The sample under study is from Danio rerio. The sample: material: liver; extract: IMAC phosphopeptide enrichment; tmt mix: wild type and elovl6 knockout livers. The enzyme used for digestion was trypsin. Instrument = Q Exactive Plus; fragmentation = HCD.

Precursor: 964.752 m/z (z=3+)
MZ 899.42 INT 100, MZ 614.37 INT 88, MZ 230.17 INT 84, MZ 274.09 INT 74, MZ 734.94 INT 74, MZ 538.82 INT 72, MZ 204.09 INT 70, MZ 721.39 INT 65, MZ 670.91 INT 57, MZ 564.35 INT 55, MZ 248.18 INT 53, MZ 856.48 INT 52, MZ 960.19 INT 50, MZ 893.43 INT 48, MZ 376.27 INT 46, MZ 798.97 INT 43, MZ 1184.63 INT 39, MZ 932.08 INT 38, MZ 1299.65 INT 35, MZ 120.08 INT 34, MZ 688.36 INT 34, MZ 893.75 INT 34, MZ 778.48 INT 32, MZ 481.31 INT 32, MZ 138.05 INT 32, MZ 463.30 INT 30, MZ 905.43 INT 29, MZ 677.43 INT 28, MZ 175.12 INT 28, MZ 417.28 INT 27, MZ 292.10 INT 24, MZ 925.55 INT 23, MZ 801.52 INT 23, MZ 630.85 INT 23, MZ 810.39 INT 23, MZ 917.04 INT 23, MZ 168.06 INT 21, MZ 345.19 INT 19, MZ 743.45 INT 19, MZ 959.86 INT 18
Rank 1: [TMT6plex]-K[TMT6plex]FVQDS[Phospho]DDEDS[Phospho]DGDGQFLTR (0.90)
Mods: a TMT 6/10/11-plex tag on the N-terminus, a TMT 6/10/11-plex tag on K1, phosphorylation on S6 and phosphorylation on S11; Formula: C110[13C]8H182N28[15N]2O50P2; Theoretical neutral mass: 2891.2305 Da; Bond coverage: 6 of 19; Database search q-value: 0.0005
Fragment matches: imm(F) 120.08, y1 175.12, whole tag 230.17, b3^2 417.28, b4^2 481.31, b5^2 538.82, b7-98^2 630.85, b8-98^2 688.36, y6 721.39, b10-98^2 810.39, y8 893.43, p-98^3 932.08